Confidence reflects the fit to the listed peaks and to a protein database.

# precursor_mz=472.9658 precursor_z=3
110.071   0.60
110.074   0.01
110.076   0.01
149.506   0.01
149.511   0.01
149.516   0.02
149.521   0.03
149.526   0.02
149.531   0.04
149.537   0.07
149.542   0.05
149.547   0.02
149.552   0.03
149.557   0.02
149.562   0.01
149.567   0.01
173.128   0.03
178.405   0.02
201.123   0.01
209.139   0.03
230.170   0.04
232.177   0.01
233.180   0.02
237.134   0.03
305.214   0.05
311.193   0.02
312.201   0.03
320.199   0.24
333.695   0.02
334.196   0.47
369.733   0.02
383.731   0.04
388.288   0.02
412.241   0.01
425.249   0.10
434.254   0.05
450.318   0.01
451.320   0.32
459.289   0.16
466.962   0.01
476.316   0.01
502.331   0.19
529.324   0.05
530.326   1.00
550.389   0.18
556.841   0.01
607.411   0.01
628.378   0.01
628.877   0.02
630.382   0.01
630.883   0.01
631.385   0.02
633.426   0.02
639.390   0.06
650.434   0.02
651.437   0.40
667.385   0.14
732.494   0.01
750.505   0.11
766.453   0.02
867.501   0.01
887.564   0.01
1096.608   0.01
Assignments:
m/z 110.071: imm(H)
m/z 173.128: int. VT-CO
m/z 201.123: int. VT
m/z 209.139: int. HV-CO
m/z 237.134: int. HV
m/z 305.214: whole tag
m/z 334.196: b4++
m/z 383.731: b5++
m/z 425.249: b6-H2O++
m/z 434.254: b6++
m/z 451.320: y1
m/z 459.289: b2
m/z 466.962: p-H2O+++
m/z 502.331: a3
m/z 530.326: b3
m/z 550.389: y2
m/z 633.426: y3-H2O
m/z 639.390: a4
m/z 651.437: y3
m/z 667.385: b4
m/z 732.494: y4-H2O
m/z 750.505: y4
m/z 766.453: b5
m/z 867.501: b6
m/z 887.564: y5
Likeliest peptide: [+304.2071]-PGAHVTVK[+304.2071]
Assignment confidence: 0.99
Lower-ranked matches: n/a
Theoretical neutral mass: 1415.8746 Da
Precursor mass error: +0.7 ppm
Explained intensity: 80%
Bonds covered: 6 of 7
From protein: Heterogeneous nuclear ribonucleoproteins A2/B1 (HNRNPA2B1, P22626)
Location: 105-112
Stretches of unproven order: P1-G2

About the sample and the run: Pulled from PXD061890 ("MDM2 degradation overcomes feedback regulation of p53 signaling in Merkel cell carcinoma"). Material from Homo sapiens was analysed. Cells lysed in 8 M urea/EPPS, reduced (TCEP), alkylated (iodoacetamide), methanol-chloroform precipitated, trypsin digested, TMT labelled and fractionated; analysed on Orbitrap Fusion Lumos. Proteolysis: trypsin. How were the spectra acquired? On Orbitrap Fusion Lumos, using HCD.